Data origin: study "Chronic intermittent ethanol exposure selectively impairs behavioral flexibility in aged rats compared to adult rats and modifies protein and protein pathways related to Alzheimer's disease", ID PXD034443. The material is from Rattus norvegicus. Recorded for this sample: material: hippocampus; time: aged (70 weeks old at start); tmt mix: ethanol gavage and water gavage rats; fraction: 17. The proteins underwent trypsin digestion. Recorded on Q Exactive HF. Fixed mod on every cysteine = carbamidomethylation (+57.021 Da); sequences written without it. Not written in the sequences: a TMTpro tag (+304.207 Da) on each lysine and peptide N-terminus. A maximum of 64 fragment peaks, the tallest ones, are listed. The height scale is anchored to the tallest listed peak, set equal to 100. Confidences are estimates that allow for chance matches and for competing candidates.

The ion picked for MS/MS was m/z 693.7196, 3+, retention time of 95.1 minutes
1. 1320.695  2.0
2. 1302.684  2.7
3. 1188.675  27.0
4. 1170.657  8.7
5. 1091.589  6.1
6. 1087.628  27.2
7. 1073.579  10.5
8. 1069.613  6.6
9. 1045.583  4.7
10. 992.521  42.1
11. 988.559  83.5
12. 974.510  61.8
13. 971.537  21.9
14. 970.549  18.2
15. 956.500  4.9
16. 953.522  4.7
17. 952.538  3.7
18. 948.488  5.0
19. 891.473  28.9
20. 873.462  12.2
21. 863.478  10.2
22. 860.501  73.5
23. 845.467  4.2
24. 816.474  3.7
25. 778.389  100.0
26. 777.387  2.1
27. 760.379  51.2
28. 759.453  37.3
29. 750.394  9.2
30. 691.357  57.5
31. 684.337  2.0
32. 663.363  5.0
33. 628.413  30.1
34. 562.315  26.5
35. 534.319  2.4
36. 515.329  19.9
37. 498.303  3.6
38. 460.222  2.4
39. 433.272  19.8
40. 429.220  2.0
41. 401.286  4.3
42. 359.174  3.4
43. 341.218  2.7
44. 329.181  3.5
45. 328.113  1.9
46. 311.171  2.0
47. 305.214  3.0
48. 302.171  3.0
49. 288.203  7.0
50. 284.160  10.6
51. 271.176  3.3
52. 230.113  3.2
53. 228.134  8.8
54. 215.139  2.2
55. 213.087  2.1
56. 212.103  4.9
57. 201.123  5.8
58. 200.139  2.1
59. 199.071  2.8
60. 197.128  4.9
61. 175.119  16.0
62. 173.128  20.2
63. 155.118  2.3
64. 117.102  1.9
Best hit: QEESITVQTMINILR
Confidence: near certain
Modifications: only the fixed ones
Theoretical neutral mass: 2078.1366 Da
Explained intensity: 95%
Bonds covered: 14 of 14
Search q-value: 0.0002
Protein match: Secernin-1 (Scrn1, Q6AY84)
Organism: Rattus norvegicus
Neutral mass: 2078.137 Da
Explained peaks:
778.389	b4
988.559	y8
860.501	y7
974.510	b6-H2O
691.357	b3
760.379	b4-H2O
992.521	b6
759.453	y6
628.413	y5
891.473	b5
1087.628	y9
1188.675	y10
562.315	b2
971.537	y8-NH3
173.128	internal-SI-CO
515.329	y4
433.272	b1
970.549	y8-H2O
175.119	y1
873.462	b5-H2O
284.160	internal-SIT-H2O
1073.579	b7-H2O
863.478	a5
750.394	a4
228.134	internal-VQ
1170.657	y10-H2O
288.203	y2
1069.613	y9-H2O
1091.589	b7
201.123	internal-SI
663.363	a3
212.103	internal-QT-H2O
197.128	internal-IT-H2O
401.286	y3
498.303	y4-NH3
329.181	internal-TVQ
359.174	internal-MIN
271.176	y2-NH3
230.113	internal-QT
305.214	tag ion
302.171	internal-SIT
1302.684	b9-H2O
341.218	internal-INI
534.319	a2
460.222	internal-VQTM
215.139	internal-IT
200.139	internal-VQ-CO
311.171	internal-TVQ-H2O
1320.695	b9